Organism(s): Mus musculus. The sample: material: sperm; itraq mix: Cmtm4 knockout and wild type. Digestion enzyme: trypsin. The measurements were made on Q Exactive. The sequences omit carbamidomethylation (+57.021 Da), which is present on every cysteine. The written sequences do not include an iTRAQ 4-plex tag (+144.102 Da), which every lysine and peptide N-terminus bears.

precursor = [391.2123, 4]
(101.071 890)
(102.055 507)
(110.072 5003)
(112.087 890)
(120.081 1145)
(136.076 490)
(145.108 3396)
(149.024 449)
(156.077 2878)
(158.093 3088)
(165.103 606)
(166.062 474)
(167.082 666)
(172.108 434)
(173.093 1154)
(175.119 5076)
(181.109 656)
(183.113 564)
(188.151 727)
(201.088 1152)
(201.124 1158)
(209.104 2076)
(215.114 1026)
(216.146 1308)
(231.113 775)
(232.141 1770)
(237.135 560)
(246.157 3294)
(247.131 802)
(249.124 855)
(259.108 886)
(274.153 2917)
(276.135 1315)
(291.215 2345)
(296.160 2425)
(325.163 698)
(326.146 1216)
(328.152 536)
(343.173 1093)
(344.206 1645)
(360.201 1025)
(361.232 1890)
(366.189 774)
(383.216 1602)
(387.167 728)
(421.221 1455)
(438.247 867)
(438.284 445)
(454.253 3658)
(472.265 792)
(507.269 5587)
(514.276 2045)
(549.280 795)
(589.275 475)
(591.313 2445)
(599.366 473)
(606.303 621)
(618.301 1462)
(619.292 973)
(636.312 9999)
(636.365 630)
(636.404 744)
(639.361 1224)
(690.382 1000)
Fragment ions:
y(1): 175.119
y(2): 246.157
y(3): 383.216
y(4): 454.253
y(5): 591.313
y(5)++: 296.160
y(6): 690.382
b(1): 216.146
b(2): 344.206
b(3): 472.265
y(1)-NH3: 158.093
y(3)-NH3: 366.189
a(1): 188.151
Imm-Q: 101.071
Imm-E: 102.055
Imm-H: 110.072
Imm-R-NH3: 112.087
cleaved tag: 145.108
Leading candidate: AQQTAEVVHAHAR
How sure: confident
Runners-up: none
Chemical formula: C63[13C]3H108N23[15N]O20; Calculated monoisotopic mass: 1560.8243 Da; Mass error: -2.7 ppm; Explained intensity: 38%; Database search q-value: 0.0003; Taxon: Mus musculus; Neutral mass: 1560.820 Da